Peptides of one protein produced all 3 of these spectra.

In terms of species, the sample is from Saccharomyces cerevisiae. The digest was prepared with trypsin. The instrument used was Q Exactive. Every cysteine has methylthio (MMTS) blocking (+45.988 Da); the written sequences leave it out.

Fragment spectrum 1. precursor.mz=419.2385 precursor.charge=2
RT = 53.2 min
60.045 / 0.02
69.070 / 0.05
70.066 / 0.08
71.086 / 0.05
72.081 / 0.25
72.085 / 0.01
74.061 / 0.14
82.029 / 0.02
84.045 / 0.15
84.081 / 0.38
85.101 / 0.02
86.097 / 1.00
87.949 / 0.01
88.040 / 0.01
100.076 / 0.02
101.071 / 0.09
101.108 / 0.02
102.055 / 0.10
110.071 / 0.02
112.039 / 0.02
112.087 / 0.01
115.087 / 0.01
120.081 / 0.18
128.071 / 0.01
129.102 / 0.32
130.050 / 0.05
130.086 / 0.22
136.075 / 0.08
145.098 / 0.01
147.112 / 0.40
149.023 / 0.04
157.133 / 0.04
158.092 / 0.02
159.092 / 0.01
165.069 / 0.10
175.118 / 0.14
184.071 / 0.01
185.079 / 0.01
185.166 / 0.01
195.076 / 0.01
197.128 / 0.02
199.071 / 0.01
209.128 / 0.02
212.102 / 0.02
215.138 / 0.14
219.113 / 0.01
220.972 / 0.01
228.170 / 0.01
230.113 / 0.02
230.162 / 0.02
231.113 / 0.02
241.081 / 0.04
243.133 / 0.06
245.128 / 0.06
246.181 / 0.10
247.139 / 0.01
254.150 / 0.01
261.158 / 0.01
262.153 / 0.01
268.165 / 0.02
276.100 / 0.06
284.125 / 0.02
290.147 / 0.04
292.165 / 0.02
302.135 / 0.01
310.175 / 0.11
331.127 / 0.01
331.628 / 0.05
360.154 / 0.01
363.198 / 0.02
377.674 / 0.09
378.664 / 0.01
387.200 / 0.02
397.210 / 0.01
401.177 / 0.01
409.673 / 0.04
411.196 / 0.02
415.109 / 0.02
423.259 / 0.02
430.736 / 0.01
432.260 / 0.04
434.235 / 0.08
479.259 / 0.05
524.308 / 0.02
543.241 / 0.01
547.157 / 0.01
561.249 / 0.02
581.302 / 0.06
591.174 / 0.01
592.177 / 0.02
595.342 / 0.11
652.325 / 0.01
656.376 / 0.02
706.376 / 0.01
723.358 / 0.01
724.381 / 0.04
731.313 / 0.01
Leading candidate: IEATIYK (99%)
Peak assignments: 147.11 (y1 +K) | 310.18 (y2 +Y) | 423.26 (y3 +I) | 524.31 (y4 +T) | 595.34 (y5 +A) | 724.38 (y6 +E) | 243.13 (b2 +IE) | 129.10 (y1-H2O) | 130.09 (y1-NH3) | 292.17 (y2-H2O) | 706.38 (y6-H2O) | 397.21 (b4-H2O) | 215.14 (a2) | 284.13 (int(EAT-H2O)) | 302.14 (int(EAT)) | 74.06 (immonium T) | 84.05 (immonium E-H2O) | 84.08 (immonium K-NH3) | 86.10 (immonium L/I) | 101.11 (immonium K) | 102.06 (immonium E) | 136.08 (immonium Y)

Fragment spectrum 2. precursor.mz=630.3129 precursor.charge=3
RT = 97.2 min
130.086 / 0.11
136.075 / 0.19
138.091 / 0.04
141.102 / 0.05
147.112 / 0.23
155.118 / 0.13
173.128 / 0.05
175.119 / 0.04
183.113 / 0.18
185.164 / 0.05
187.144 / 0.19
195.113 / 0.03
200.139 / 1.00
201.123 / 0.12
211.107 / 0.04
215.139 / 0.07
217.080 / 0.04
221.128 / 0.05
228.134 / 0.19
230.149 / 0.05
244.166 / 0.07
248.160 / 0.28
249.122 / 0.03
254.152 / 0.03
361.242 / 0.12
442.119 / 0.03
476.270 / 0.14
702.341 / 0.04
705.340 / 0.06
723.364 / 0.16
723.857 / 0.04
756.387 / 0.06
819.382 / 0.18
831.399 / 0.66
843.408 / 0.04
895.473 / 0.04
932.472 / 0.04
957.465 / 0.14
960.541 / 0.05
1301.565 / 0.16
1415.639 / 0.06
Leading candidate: NLSELRDEINNDDITK (99%)
Peak assignments: 147.11 (y1 +K) | 248.16 (y2 +T) | 361.24 (y3 +I) | 476.27 (y4 +D) | 705.34 (y6 +ND) | 819.38 (y7 +N) | 932.47 (y8 +I) | 723.36 (y12++) | 831.40 (y14++ +SE) | 228.13 (b2 +NL) | 957.47 (b8) | 130.09 (y1-NH3) | 230.15 (y2-H2O) | 211.11 (b2-NH3) | 200.14 (a2) | 173.13 (int(LS-CO)) | 183.11 (int(LS-H2O)) | 187.14 (int(IT-CO)) | 201.12 (int(LS)) | 215.14 (int(IT)) | 217.08 (int(SE))

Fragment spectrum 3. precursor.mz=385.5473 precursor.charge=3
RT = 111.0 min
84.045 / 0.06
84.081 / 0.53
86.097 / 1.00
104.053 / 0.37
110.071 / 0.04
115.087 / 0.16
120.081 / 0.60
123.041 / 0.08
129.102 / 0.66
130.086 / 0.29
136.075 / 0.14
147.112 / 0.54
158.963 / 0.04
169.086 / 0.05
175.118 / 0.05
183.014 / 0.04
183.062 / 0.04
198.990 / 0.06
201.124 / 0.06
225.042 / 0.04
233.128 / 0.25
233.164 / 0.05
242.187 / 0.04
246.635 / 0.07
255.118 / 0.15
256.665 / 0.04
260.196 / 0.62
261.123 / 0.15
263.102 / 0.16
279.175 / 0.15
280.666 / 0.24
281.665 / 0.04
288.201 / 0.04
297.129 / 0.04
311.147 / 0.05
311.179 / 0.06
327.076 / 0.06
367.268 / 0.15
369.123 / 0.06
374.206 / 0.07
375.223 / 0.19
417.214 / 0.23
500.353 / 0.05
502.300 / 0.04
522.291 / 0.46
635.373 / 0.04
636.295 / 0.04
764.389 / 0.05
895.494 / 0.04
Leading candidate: MKPYLFDLK (99%)
Peak assignments: 147.11 (y1 +K) | 260.20 (y2 +L) | 375.22 (y3 +D) | 522.29 (y4 +F) | 635.37 (y5 +L) | 895.49 (y7 +PY) | 129.10 (y1-H2O) | 130.09 (y1-NH3) | 242.19 (y2-H2O) | 233.13 (int(PY-CO)) | 261.12 (int(PY)) | 263.10 (int(FD)) | 374.21 (int(PYL)) | 502.30 (int(KPYL)) | 84.08 (immonium K-NH3) | 86.10 (immonium L/I) | 104.05 (immonium M) | 120.08 (immonium F) | 136.08 (immonium Y)

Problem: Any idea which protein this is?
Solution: Vacuolar-sorting protein BRO1 (BRO1, P48582).

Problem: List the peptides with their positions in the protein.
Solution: MKPYLFDLK (1-9), NLSELRDEINNDDITK (573-588), IEATIYK (619-625).

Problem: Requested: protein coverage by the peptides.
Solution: 32 of 844 residues (4%).